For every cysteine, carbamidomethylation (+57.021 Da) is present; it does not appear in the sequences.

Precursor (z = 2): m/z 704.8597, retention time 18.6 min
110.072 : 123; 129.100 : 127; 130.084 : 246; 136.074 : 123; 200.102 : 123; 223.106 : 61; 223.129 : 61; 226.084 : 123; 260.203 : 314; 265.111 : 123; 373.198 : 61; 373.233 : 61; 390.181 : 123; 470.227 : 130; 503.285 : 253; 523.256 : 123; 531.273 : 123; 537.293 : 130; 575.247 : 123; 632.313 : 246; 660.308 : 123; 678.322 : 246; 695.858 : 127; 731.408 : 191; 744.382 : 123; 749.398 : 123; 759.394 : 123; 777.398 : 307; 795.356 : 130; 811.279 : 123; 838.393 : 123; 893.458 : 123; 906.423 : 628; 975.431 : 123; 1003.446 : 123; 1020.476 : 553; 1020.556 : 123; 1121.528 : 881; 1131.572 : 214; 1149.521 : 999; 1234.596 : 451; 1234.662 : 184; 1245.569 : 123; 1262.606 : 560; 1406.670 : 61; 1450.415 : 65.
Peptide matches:
  EYRQTVENELK, probability 99%
PTMs: none
Molecular formula: C60H97N17O22
Precursor error: +3.9 ppm
Backbone bonds with an ion: 6 of 10
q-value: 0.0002
Neutral mass: 1407.705 Da
Matched peaks: 1149.521 [b9]; 1121.528 [a9]; 1262.606 [b10]; 1020.476 [b8]; 777.398 [b6]; 503.285 [y4]; 130.084 [y1-NH3]; 678.322 [b5]; 695.858 [precursor-H2O 2+]; 136.074 [Y immonium]; 660.308 [b5-H2O]; 749.398 [a6]; 1003.446 [b8-NH3]; 1245.569 [b10-NH3]

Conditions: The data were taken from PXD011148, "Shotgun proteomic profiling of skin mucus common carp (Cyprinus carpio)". The sample was obtained from Cyprinus carpio. Recorded for this sample: material: skin mucus; treatment: Ichthyophthirius multifiliis exposure by cohabitation; time: 1 day post-exposure; group: exposed 1 day. Peptides were produced with trypsin as the protease. Spectrometer: TripleTOF 5600.